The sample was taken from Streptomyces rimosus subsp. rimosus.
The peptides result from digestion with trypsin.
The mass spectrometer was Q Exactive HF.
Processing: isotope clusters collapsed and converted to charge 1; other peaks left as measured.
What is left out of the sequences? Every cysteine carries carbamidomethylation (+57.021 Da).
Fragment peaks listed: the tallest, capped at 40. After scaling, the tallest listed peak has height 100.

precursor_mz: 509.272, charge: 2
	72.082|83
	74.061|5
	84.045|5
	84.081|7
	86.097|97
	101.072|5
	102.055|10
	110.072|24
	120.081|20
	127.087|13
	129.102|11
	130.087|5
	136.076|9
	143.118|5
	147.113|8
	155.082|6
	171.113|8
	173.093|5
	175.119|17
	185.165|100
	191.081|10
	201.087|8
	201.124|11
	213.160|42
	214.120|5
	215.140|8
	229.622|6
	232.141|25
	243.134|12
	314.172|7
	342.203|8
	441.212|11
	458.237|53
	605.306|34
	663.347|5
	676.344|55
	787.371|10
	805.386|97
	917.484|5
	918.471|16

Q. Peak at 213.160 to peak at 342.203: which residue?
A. Gap 129.043: glutamate (E), residue mass 129.043.

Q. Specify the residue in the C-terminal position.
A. The residue is arginine (R).

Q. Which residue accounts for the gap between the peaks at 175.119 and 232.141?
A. The distance between the peaks is 57.022, which fits the residue mass of glycine (G), 57.021.

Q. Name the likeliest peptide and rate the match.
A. VLEAFPEGR
Certainty: 99%

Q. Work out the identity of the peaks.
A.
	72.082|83 [imm V]
	74.061|5 [?]
	84.045|5 [imm E-H2O]
	84.081|7 [?]
	86.097|97 [imm L/I]
	101.072|5 [?]
	102.055|10 [imm E]
	110.072|24 [?]
	120.081|20 [imm F]
	127.087|13 [?]
	129.102|11 [?]
	130.087|5 [?]
	136.076|9 [?]
	143.118|5 [?]
	147.113|8 [?]
	155.082|6 [?]
	171.113|8 [?]
	173.093|5 [int EA-CO]
	175.119|17 [y1]
	185.165|100 [a2]
	191.081|10 [?]
	201.087|8 [int EA]
	201.124|11 [?]
	213.160|42 [b2]
	214.120|5 [?]
	215.140|8 [int LE-CO]
	229.622|6 [y4 2+]
	232.141|25 [y2]
	243.134|12 [int LE]
	314.172|7 [int LEA]
	342.203|8 [b3]
	441.212|11 [y4-NH3]
	458.237|53 [y4]
	605.306|34 [y5]
	663.347|5 [?]
	676.344|55 [y6]
	787.371|10 [y7-H2O]
	805.386|97 [y7]
	917.484|5 [?]
	918.471|16 [y8]

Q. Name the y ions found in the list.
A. y1, y2, y4, y5, y6, y7 and y8.